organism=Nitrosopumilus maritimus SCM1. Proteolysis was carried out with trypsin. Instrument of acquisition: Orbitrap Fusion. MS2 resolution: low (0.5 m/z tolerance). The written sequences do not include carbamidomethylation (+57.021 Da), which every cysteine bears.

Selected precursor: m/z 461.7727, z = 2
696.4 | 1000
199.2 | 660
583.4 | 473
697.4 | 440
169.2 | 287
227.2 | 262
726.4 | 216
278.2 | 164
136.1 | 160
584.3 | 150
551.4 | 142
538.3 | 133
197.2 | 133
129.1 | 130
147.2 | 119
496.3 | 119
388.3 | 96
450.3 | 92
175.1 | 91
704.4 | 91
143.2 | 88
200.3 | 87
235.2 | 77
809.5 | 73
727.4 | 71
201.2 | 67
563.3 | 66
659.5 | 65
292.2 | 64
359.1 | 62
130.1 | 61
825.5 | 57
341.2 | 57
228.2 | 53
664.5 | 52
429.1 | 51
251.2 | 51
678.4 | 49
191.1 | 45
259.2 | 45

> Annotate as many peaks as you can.
136.1,imm(Y)
175.1,y(1)
199.2,a(2)
227.2,b(2)
292.2,y(5)^2
496.3,y(4)
583.4,y(5)
584.3,y(5) M+1
678.4,y(6)-18
696.4,y(6)
697.4,y(6) M+1
809.5,y(7)

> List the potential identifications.
1. LIISSAYR: high